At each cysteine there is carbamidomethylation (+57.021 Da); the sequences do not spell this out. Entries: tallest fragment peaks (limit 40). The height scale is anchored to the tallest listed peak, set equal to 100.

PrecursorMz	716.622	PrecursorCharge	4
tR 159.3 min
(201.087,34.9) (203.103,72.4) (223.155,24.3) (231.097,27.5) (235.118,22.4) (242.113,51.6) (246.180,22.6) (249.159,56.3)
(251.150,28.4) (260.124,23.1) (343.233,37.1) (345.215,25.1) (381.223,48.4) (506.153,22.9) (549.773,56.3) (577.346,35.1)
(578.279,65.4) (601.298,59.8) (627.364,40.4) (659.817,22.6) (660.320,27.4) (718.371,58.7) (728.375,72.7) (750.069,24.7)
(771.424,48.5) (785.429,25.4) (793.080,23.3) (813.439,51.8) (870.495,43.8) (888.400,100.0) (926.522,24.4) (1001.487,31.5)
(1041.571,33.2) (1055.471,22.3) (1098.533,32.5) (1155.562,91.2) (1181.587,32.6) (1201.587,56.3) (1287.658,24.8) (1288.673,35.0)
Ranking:
1) STAEVESALVEHEAVAEAAVVGHPHPVK: uncertain
Measured neutral mass: 2862.459 Da
Matched peaks: b3-H2O 242.11, y2 246.18, b3 260.12, y3 343.23, y5 577.35, y7 771.42, y8 870.50, b11-H2O 1098.53
Probably mixed in: LYGPLCGYYLGR [z=2] - y6 728.38, y7 888.40, y8 1001.49, y10 1155.56

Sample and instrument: The origin of the sample is Homo sapiens. Sample details: material: peripheral blood mononuclear cell nuclear extract; treatment: none (nuclear proteome); extract: nuclear extract, FASP digest; method: label-free, SAX fractionation; fraction: SAX pH 5. Method used for fragmentation: HCD.